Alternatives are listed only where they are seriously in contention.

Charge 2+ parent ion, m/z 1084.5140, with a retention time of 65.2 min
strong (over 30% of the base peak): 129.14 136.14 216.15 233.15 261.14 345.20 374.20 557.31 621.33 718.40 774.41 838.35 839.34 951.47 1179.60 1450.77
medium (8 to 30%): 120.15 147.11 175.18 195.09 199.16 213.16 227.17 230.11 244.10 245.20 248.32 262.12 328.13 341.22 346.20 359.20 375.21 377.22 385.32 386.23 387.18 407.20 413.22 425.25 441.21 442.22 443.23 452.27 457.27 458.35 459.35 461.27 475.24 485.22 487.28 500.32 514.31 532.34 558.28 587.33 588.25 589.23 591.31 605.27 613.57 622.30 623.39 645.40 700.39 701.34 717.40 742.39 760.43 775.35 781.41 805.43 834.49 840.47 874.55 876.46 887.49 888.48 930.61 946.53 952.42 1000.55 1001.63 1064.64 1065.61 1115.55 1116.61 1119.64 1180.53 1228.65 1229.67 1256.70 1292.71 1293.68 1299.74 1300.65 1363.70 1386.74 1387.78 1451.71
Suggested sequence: TNEPYISALDLIGC[Carbamidomethyl]PM[Oxidation]ETK
Reliability: very strong, 99%
Runners-up: n/a
Modified residues: carbamidomethylation on C14 and oxidation on M16; Formula: C93H150N22O33S2; Theoretical neutral mass: 2167.0177 Da; Mass error: -2.0 ppm; Share of listed intensity explained: 43%; From protein: Proteasome subunit beta (A0A913XKY2); Location: 116-134; Precursor neutral mass: 2167.013 Da
Peak identities:
| m/z | ion |
|---|---|
| 147.11 | y1 |
| 248.32 | y2 |
| 377.22 | y3 |
| 621.33 | y5 |
| 781.41 | y6 |
| 838.35 | y7 |
| 951.47 | y8 |
| 1064.64 | y9 |
| 1179.60 | y10 |
| 1292.71 | y11 |
| 1363.70 | y12 |
| 1450.77 | y13 |
| 216.15 | b2 |
| 345.20 | b3 |
| 442.22 | b4 |
| 605.27 | b5 |
| 718.40 | b6 |
| 805.43 | b7 |
| 876.46 | b8 |
| 129.14 | y1-H2O |
| 359.20 | y3-H2O |
| 199.16 | b2-NH3 |
| 328.13 | b3-NH3 |
| 425.25 | b4-NH3 |
| 587.33 | b5-H2O |
| 588.25 | b5-NH3 |
| 700.39 | b6-H2O |
| 701.34 | b6-NH3 |
| 136.14 | immonium Y |
| 622.30 | y5 13C |
| 839.34 | y7 13C |
| 952.42 | y8 13C |
| 1065.61 | y9 13C |
| 1180.53 | y10 13C |
| 1293.68 | y11 13C |
| 1451.71 | y13 13C |

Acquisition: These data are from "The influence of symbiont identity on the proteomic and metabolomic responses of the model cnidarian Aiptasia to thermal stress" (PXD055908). The specimen is from Exaiptasia diaphana. Conditions of this sample: material: host tissue fraction (symbionts removed). The proteins had been digested by trypsin. Run on Orbitrap Fusion Lumos, fragmented with HCD. The fragment scans are low resolution (about ±0.5 m/z).